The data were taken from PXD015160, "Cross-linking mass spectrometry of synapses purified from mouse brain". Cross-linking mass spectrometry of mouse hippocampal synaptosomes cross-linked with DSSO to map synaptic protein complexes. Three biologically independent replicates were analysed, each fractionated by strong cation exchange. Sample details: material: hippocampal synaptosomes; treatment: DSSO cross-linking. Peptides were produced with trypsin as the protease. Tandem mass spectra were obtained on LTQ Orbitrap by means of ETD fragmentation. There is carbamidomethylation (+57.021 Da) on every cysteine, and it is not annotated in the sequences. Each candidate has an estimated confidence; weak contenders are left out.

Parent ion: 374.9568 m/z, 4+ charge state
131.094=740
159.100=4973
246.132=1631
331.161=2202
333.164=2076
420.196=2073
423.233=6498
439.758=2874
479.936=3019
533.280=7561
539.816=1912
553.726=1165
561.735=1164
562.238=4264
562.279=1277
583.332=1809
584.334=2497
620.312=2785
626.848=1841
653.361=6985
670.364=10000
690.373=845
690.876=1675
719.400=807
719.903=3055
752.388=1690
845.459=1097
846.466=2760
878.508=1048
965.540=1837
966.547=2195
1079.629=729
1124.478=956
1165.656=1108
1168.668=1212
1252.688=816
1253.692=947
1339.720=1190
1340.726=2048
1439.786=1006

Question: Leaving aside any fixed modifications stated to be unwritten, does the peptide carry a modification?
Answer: None to report.

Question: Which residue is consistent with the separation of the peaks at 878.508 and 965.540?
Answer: Spacing 87.032 -> serine (S), residue mass 87.032.

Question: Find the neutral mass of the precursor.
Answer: Subtract 1.00728 from the m/z and multiply the result by 4: 1495.798 Da.

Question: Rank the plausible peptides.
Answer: TDPKPPKPSLSSSR
Probability correct: 99%

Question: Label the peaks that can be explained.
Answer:
- z1 +R, 159.100
- z2 +S, 246.132
- z3 +S, 333.164
- z4 +S, 420.196
- z5 +L, 533.280
- z6 +S, 620.312
- z8 +KP, 845.459
- z8 2+, 423.233
- z11 2+ +KPP, 584.334
- z13 2+ +DP, 690.373
- c3 +TDP, 331.161
- c6 +KPP, 653.361
- c8 +KP, 878.508
- c8 2+, 439.758
- c9 +S, 965.540
- c10 2+ +L, 539.816
- c11 +S, 1165.656
- c11 2+, 583.332
- c12 +S, 1252.688
- c12 2+, 626.848
- c13 +S, 1339.720
- c13 2+, 670.364
- z8+H, 846.466
- z11+H, 1168.668
- c9 isotope, 966.547
- c12 isotope, 1253.692

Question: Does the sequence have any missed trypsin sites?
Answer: Count: 0.

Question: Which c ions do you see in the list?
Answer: c3, c6, c8, c9, c10, c11, c12 and c13.

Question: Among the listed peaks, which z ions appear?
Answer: z1, z2, z3, z4, z5, z6, z8, z11 and z13.

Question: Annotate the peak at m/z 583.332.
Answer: That's c11 2+ at m/z 583.332, in other words the first 11 residues (TDPKPPKPSLS), charge 2+.